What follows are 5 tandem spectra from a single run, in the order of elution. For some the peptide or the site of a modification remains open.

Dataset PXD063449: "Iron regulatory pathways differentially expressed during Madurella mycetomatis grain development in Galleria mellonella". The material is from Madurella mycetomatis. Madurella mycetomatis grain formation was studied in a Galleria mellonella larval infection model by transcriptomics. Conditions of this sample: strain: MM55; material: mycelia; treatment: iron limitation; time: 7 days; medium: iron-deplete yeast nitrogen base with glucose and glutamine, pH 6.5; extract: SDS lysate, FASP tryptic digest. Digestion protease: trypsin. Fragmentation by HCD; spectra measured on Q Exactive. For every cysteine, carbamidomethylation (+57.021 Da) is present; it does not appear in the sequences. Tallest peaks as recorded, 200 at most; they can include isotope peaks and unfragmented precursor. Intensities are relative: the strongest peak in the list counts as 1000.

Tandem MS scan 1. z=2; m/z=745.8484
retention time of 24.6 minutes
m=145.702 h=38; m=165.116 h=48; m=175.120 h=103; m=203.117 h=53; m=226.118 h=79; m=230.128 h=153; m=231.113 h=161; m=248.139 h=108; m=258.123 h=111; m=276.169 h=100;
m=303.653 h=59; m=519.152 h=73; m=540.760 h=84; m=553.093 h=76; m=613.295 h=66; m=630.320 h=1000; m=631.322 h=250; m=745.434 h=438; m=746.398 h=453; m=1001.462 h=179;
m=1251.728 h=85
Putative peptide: QFVDANADPQETR - 90%
Backbone bonds with an ion: 4 of 12 | Protein: NAD-specific glutamate dehydrogenase (MMYC01_210667, A0A175VPX0) | Species: Madurella mycetomatis
Ions assigned:
- y5, 630.320
- y5 M+1, 631.322
- y9, 1001.462
- b2-H2O, 258.123
- a2, 248.139
- y1, 175.120
- y2, 276.169
- PQ internal, 226.118
- y5-NH3, 613.295

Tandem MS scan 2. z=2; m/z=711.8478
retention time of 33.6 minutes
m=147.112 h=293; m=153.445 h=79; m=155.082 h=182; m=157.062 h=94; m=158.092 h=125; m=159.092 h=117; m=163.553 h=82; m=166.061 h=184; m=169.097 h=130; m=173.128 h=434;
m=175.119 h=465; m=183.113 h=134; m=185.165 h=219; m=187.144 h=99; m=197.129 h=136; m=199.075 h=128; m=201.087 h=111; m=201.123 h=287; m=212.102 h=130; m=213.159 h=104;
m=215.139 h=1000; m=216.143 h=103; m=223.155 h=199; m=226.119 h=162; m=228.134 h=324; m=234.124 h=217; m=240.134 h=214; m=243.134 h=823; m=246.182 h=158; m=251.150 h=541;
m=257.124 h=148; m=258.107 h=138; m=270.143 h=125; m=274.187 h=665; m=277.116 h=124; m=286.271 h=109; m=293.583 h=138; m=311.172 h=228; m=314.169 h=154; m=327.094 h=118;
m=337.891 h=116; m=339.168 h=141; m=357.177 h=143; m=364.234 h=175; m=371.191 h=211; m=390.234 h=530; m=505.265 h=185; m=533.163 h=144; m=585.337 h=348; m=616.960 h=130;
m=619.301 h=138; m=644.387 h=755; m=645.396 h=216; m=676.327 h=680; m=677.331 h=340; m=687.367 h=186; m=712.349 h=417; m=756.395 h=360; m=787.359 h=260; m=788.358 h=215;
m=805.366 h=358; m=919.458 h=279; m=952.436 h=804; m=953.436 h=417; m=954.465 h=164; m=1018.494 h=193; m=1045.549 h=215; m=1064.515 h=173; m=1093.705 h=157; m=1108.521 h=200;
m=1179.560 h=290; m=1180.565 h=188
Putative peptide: LEAGVFEGNDGSVK as its M+1 isotope - 99%
Backbone bonds with an ion: 11 of 13 | Protein: N-acetyltransferase p20 (MMYC01_202612, A0A175W9U9) | Species: Madurella mycetomatis
Ions assigned:
- a2, 215.139
- b2, 243.134
- y9, 952.436
- y7, 676.327
- y4, 390.234
- y9 M+1, 953.436
- y8, 805.366
- y7 M+1, 677.331
- AGV internal, 228.134
- y1, 147.112
- y12, 1179.560
- y8-H2O, 787.359
- y8-H2O M+1, 788.358
- b4, 371.191
- y11, 1108.521
- y12 M+1, 1180.565
- y5, 505.265
- y2, 246.182
- b3, 314.169
- EAGV internal, 357.177
- EAG internal, 258.107
- y6, 619.301
- a2 M+1, 216.143

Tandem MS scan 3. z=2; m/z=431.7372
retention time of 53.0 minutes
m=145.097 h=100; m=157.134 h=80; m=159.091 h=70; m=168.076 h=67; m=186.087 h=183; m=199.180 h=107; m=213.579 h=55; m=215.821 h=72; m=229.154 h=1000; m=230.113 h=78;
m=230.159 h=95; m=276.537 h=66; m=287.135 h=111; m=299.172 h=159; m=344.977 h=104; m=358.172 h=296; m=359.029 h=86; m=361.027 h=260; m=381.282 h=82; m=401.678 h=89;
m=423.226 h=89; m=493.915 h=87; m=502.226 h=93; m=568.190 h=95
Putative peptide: ATQGIYPL - 55%
Ions assigned:
- y2, 229.154
- b4, 358.172
- QG internal, 186.087
- QGI internal, 299.172
- TQG internal, 287.135
- a2, 145.097
- y2 M+1, 230.159
- p-NH3²⁺, 423.226
- TQ internal, 230.113

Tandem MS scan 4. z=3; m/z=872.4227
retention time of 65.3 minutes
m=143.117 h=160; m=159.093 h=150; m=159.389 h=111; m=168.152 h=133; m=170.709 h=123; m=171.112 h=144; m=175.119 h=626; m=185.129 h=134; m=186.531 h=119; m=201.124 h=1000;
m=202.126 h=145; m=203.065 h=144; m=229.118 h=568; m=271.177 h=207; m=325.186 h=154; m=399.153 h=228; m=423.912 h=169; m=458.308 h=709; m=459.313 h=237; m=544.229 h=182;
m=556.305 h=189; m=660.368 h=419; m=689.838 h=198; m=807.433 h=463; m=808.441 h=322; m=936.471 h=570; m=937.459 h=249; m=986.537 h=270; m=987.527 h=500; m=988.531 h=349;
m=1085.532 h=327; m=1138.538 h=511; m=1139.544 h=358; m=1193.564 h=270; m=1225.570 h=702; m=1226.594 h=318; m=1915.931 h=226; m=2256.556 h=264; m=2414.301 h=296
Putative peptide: VETDALLRDNNFSSDEFSDAVLR as its M+2 isotope - 40%; or VETDALLRDN[Deamidated]NFSSDEFSDAVLR as its M+1 isotope - 25%; or VETDALLRDNN[Deamidated]FSSDEFSDAVLR as its M+1 isotope - 25%
Deamidation and a 13C precursor both add about 1 Da.
Protein: Virulence protein SSD1 (MMYC01_205746, A0A175W0S7) | Species: Madurella mycetomatis
Ions assigned (first sequence):
- a2, 201.124
- y4, 458.308
- y11, 1225.570
- y1, 175.119
- y8, 936.471
- b2, 229.118
- y10, 1138.538
- y7, 807.433
- y6, 660.368
- y10 M+1, 1139.544
- y7 M+1, 808.441
- y4 M+1, 459.313
- y2-NH3, 271.177
- y5-NH3, 556.305
- AV-CO internal, 143.117
- a2 M+1, 202.126
- AV internal, 171.112
- SD internal, 203.065
- AL internal, 185.129

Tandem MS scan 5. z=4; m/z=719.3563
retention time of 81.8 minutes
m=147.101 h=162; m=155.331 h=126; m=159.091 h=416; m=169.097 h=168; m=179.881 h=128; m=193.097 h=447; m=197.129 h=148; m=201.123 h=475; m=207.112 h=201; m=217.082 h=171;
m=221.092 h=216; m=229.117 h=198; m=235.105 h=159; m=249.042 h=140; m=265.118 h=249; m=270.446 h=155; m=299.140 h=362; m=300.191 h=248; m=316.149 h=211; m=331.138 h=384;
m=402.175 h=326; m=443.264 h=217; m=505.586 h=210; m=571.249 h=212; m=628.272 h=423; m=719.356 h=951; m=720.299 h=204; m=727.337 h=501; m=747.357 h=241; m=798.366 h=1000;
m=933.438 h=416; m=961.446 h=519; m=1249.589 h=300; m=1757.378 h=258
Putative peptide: RPDSDGVAYYEADITDVAKLESIFAK as its M+1 isotope - 60%
Ions assigned:
- b8, 798.366
- b9, 961.446
- b7, 727.337
- y2-NH3, 201.123
- b6, 628.272
- b5, 571.249
- TDV internal, 316.149